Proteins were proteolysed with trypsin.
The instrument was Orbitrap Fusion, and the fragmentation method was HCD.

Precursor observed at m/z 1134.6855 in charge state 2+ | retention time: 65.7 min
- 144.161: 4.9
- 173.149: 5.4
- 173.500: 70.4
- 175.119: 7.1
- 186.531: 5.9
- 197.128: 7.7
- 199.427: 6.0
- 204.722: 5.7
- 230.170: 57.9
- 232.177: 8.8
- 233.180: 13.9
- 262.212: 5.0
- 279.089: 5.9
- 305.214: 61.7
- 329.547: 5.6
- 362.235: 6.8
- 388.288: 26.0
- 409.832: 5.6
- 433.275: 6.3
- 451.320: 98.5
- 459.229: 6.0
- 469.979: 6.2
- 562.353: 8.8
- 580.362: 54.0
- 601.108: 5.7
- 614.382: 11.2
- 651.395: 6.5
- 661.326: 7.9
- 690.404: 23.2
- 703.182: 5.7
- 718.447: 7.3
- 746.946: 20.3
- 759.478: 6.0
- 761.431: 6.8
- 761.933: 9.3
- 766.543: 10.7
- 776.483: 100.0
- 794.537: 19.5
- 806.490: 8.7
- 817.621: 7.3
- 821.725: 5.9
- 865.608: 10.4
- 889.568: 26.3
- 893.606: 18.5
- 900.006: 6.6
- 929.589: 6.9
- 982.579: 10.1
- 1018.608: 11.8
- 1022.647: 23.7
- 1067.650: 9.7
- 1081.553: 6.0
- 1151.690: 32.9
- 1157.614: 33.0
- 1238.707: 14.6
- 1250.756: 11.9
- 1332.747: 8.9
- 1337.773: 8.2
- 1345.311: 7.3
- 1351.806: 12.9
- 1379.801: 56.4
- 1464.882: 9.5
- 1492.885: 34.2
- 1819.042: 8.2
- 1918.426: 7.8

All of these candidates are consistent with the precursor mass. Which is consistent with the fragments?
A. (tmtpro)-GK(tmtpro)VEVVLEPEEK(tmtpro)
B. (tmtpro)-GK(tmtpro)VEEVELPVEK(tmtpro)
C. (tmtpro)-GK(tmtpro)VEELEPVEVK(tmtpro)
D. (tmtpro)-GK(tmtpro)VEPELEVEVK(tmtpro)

B

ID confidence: confident
Ions assigned: 197.128 internal PV, 305.214 tag ion, 362.235 b1, 451.320 y1, 562.353 y2-H2O, 580.362 y2, 690.404 b7²⁺, 746.946 b8²⁺, 766.543 a2, 776.483 y4, 794.537 b2, 865.608 a3, 889.568 y5, 893.606 b3, 1018.608 y6, 1022.647 b4, 1151.690 b5, 1250.756 b6, 1351.806 a7, 1379.801 b7, 1464.882 a8, 1492.885 b8